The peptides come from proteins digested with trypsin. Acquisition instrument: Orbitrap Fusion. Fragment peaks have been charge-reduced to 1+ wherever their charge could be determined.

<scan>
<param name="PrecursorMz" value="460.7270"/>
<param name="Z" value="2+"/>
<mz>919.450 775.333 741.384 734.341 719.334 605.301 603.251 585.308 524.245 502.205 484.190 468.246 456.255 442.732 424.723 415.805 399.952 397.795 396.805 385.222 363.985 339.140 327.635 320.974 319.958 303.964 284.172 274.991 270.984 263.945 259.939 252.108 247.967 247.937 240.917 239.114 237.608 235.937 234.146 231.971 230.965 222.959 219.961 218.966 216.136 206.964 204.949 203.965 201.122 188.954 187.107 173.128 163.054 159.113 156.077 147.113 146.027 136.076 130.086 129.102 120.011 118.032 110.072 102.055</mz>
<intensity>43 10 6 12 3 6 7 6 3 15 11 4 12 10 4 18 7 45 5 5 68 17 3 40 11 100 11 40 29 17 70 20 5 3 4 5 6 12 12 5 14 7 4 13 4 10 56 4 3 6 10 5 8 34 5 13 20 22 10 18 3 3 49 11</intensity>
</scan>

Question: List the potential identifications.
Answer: SVEHAYSK - 99%

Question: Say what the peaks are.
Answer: {"Imm-E": 102.055, "Imm-H": 110.072, "y1-H2O": 129.102, "y1-NH3": 130.086, "Imm-Y": 136.076, "y1": 147.113, "a2": 159.113, "b2": 187.107, "y2-H2O": 216.136, "y2": 234.146, "y4": 468.246, "b5": 524.245, "y5": 605.301, "y6": 734.341}

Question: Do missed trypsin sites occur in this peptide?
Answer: No missed sites.

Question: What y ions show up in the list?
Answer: y1, y2, y4, y5 and y6.

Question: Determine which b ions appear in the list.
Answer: b2 and b5.

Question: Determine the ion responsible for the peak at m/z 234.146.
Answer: The identity of the m/z 234.146 peak is y2: the last 2 residues (SK), charge 1+.